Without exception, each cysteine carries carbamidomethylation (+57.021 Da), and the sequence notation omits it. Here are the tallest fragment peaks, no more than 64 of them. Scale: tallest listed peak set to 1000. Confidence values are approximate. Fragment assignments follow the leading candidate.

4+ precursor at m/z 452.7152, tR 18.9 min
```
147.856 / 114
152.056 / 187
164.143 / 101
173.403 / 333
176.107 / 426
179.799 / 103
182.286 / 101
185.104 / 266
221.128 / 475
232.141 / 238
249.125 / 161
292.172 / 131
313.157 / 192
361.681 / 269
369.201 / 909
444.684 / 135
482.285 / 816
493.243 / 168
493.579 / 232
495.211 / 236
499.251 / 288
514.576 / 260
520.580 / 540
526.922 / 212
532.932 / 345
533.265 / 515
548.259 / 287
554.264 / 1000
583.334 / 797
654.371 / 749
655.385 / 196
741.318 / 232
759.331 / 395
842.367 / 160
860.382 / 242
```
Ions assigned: 232.141 (y(2)+ +GR), 369.201 (y(3)+ +H), 185.104 (y(3)++), 482.285 (y(4)+ +I), 583.334 (y(5)+ +T), 292.172 (y(5)++), 654.371 (y(6)+ +A), 520.580 (y(14)+++), 554.264 (y(15)+++ +T), 249.125 (b(2)+ +FT), 221.128 (a(2)+)
First choice: FTEERGEGTM(ox)ATIHGR (90%)
Molecular formula: C74H118N24O27S; Calculated mass: 1806.8319 Da; Precursor error: -0.1 ppm; Backbone bonds with an ion: 7 of 15; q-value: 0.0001; Neutral mass: 1806.832 Da; Stretches of unproven order: E3-M10, G15-R16

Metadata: Sample species: Ferrimicrobium acidiphilum DSM 19497. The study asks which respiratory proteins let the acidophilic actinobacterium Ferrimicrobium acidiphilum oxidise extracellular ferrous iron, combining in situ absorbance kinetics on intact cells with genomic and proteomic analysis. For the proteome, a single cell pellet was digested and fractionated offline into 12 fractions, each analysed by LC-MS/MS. Recorded for this sample: strain: DSM 19497; material: cells. The proteins were cleaved with trypsin. Measured on Orbitrap Fusion (HCD).